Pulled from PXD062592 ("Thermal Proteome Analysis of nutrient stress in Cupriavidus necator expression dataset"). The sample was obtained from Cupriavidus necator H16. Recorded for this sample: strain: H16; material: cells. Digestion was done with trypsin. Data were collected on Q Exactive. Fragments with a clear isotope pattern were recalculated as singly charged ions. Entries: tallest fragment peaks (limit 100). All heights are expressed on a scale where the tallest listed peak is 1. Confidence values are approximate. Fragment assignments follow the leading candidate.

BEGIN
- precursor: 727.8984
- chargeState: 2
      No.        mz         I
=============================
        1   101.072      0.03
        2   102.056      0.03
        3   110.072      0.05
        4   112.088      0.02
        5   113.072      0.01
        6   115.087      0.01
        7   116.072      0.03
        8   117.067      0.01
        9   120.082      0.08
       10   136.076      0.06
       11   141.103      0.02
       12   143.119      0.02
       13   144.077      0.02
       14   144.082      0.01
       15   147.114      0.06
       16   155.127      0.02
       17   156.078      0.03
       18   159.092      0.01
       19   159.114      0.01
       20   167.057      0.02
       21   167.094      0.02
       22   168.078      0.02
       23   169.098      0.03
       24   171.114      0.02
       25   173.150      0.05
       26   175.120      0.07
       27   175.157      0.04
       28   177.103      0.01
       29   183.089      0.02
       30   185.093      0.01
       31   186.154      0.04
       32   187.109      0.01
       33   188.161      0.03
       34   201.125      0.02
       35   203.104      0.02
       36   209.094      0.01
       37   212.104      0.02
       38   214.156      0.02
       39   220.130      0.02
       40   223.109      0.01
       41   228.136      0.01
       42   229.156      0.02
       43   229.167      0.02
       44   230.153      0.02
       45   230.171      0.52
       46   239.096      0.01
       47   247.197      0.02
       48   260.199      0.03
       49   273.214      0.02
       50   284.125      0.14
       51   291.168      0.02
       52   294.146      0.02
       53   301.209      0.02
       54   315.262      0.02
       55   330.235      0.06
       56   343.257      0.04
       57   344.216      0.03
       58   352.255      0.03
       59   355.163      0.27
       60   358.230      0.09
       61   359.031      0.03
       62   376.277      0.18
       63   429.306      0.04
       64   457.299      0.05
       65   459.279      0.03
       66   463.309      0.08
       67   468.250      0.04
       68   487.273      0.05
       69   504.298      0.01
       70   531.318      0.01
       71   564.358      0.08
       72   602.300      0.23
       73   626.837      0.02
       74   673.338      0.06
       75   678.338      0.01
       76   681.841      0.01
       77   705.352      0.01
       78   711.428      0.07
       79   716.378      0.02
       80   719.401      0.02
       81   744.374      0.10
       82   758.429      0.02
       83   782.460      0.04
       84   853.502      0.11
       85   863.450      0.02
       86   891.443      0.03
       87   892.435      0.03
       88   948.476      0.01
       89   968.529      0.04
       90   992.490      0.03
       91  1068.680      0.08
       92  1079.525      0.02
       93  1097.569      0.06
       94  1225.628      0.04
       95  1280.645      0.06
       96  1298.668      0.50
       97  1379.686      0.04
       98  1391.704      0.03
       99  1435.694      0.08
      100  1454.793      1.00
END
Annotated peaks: 376.277 -> y1 +K[TMT6plex] | 463.309 -> y2 +S | 564.358 -> y3 +T | 711.428 -> y4 +F | 782.460 -> y5 +A | 853.502 -> y6 +A | 968.529 -> y7 +D | 1097.569 -> y8 +E | 358.230 -> b1 +[TMT6plex]-Q | 487.273 -> b2 +E | 602.300 -> b3 +D | 673.338 -> b4 +A | 744.374 -> b5 +A | 891.443 -> b6 +F | 992.490 -> b7 +T | 1079.525 -> b8 +S | 330.235 -> a1 | 459.279 -> a2 | 716.378 -> a5 | 863.450 -> a6 | 1454.793 -> precursor | 101.072 -> Q immonium | 102.056 -> E immonium | 120.082 -> F immonium | 230.171 -> intact tag
Assignment: [TMT6plex]-QEDAAFTSK[TMT6plex]
Posterior probability: 99%
Mods: a TMT 6/10/11-plex tag on the N-terminus and a TMT 6/10/11-plex tag on K9
Elemental formula: C58[13C]8H105N13[15N]2O21
Calculated monoisotopic mass: 1453.7819 Da
Error: +0.3 ppm
Matched intensity: 52%
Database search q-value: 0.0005
Neutral mass: 1453.782 Da